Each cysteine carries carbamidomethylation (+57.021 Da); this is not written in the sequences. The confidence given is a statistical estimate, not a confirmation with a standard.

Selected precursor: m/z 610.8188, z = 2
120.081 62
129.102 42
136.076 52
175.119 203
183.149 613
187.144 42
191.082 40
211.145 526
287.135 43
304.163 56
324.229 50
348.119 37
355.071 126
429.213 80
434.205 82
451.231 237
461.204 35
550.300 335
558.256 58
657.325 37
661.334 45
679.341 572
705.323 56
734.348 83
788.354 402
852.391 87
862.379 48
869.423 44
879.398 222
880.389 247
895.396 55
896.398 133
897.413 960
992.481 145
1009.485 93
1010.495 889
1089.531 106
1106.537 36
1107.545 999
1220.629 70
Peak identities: 1107.545: y8, 897.413: y6, 1010.495: y7, 183.149: a2, 679.341: y5, 211.145: b2, 550.300: y4, 880.389: y6-NH3, 451.231: y3, 879.398: y6-H2O, 175.119: y1, 992.481: y7-H2O, 1089.531: y8-H2O, 434.205: y3-NH3, 429.213: internal PLW[Dioxidation], 1220.629: precursor, 120.081: Imm-F, 558.256: internal PLW[Dioxidation]E, 304.163: y2, 324.229: b3, 661.334: y5-H2O, 287.135: y2-NH3, 348.119: internal W[Dioxidation]E, 657.325: internal PLW[Dioxidation]EV, 461.204: internal LW[Dioxidation]E
Putative peptide: LPLW[Dioxidation]EVFER - good
PTMs: dioxidation on W4
Chemical formula: C58H85N13O16
Mass error: -0.6 ppm
Share of listed intensity explained: 83%
Cleavages seen: 8 of 8
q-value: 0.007
Source protein: Cytosol aminopeptidase domain-containing protein (g.36720, A0A1B6EUW7)
Observed mass: 1219.623 Da
Order not fixed by the main ion series: none

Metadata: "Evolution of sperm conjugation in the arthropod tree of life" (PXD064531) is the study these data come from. Conditions of this sample: organism: Cuerna striata; material: spermatostyles (pooled from several males); extract: SDS-PAGE gel slice, in-gel tryptic digest; fraction: gel slice 2. For digestion, trypsin was used. Spectrometer: Orbitrap Fusion Lumos.